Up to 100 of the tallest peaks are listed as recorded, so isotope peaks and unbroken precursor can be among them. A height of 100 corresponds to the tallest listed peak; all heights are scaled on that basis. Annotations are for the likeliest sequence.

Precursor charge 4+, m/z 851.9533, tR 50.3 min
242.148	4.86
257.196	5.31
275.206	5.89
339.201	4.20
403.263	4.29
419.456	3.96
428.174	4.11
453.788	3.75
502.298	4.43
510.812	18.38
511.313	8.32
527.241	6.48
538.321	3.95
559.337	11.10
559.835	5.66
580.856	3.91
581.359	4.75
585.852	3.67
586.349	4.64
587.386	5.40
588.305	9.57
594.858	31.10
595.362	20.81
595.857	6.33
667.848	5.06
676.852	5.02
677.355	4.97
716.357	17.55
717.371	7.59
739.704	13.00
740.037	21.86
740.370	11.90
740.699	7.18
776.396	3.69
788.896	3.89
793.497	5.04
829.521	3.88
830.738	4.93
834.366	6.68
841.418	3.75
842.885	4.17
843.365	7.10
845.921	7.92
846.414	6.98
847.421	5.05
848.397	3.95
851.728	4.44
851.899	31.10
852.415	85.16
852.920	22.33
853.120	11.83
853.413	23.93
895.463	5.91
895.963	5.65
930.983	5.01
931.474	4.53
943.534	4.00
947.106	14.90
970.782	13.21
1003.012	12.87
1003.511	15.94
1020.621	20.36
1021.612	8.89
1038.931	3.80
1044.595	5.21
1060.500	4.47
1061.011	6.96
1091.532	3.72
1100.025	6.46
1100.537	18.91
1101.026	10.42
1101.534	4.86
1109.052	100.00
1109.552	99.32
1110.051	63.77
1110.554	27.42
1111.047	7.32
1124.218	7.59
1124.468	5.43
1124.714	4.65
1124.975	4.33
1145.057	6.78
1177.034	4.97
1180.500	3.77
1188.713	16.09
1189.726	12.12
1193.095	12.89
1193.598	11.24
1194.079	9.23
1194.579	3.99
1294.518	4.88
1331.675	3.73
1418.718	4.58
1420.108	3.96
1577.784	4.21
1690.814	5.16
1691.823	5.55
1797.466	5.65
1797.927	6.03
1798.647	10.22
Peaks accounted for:
  275.206 y2 +KK
  403.263 y3 +Q
  587.386 y5 +AL
  829.521 y7 +LE
  1044.595 y9 +TN
  788.896 y15^2+
  845.921 y16^2+ +N
  895.463 y17^2+ +V
  930.983 y18^2+ +A
  1003.012 y20^2+ +GS
  1109.052 y22^2+ +PD
  739.704 y22^3+
  1193.095 y24^2+ +PA
  257.196 b2 +KK
  793.497 b7
  453.788 b8^2+ +L
  1020.621 b9 +N
  510.812 b9^2+
  559.337 b10^2+ +P
  1188.713 b11 +A
  594.858 b11^2+
  1100.025 y22-H2O^2+
  1100.537 y22-NH3^2+
  1418.718 y28-NH3^2+
  502.298 b9-NH3^2+
  585.852 b11-H2O^2+
  586.349 b11-NH3^2+
  242.148 int IQ
  339.201 int PIQ
  428.174 int PDGSA
  527.241 int PDGSAV
  511.313 b9^2+ 13C
  559.835 b10^2+ 13C
  595.362 b11^2+ 13C
  740.037 y22^3+ 13C
  740.370 y22^3+ 13C2
  740.699 y22^3+ 13C3
  895.963 y17^2+ 13C
  1003.511 y20^2+ 13C
  1109.552 y22^2+ 13C
  1110.051 y22^2+ 13C2
  1110.554 y22^2+ 13C3
  1189.726 b11 13C
  1193.598 y24^2+ 13C
Candidates, best first: {"KKPTPIQLNPAPDGSAVNGTSSAETNLEALQKK": 0.99}
Modified residues: none | Elemental formula: C146H246N42O51 | Monoisotopic mass: 3403.7947 Da | Error: -3.1 ppm | Cleavages seen: 16 of 32 | Protein: Dual specificity mitogen-activated protein kinase kinase 1 (MAP2K1, Q02750) | Organism: Homo sapiens | Neutral mass: 3403.784 Da | Order not fixed by the main ion series: P3-Q7, P12-D13, G14-S15, G19-E24, T25-N26, L27-E28, A29-L30

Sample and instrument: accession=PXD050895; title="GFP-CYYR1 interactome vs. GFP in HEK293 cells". Sample species: Homo sapiens. Sample details: strain: HEK293; material: cell lysate; extract: GFP-Trap affinity pull-down. Proteolysis was carried out with trypsin. Fragmentation: HCD; instrument: Q Exactive HF-X.